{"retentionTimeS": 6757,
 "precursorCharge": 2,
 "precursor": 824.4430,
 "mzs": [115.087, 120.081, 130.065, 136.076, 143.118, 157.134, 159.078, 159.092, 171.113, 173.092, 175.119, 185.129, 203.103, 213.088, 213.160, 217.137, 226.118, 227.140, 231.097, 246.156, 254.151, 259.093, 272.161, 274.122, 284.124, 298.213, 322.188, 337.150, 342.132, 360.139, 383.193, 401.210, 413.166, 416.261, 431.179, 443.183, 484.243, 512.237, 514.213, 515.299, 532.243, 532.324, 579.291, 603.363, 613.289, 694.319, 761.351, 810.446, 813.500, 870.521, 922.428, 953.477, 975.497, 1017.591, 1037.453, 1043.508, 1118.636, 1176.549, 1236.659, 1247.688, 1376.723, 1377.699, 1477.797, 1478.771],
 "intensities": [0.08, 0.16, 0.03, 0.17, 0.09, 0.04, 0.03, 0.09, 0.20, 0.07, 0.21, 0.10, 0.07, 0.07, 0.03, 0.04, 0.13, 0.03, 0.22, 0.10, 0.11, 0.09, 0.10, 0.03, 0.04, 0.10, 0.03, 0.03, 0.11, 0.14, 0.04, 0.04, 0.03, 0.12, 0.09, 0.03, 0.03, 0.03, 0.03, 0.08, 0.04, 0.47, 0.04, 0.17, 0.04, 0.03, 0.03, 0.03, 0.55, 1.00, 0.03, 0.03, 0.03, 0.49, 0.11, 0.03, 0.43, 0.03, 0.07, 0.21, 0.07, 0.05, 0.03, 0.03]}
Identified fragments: 175.119: y1; 322.188: y2; 532.324: y4; 603.363: y5; 813.500: y7; 870.521: y8; 1017.591: y9; 1118.636: y10; 1247.688: y11; 1376.723: y12; 171.113: b2; 272.161: b3; 515.299: y4-NH3; 254.151: b3-H2O; 383.193: b4-H2O; 512.237: b5-H2O; 613.289: b6-H2O; 143.118: a2; 157.134: internal-LA-CO; 173.092: internal-AT; 185.129: internal-LA; 203.103: internal-TE-CO; 213.088: internal-TE-H2O; 231.097: internal-TE; 259.093: internal-EE; 342.132: internal-TEE-H2O; 360.139: internal-TEE; 431.179: internal-ATEE; 120.081: immonium F
Proposed peptide: VATEETFGPLAPLFR
Chance of being right: 0.99
Molecular formula: C77H118N18O22
Explained intensity: 75%
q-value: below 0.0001
From protein: Succinate semialdehyde dehydrogenase (Pden_2257, A1B4A5)
Taxon: Paracoccus denitrificans
Residues the ladder does not order: V1-A2, P9-L10, P12-L13

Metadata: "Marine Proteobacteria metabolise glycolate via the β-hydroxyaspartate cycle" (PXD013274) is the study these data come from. The biological source of the sample is Paracoccus denitrificans PD1222. Cleavage enzyme: trypsin. Instrument for these spectra: Q Exactive.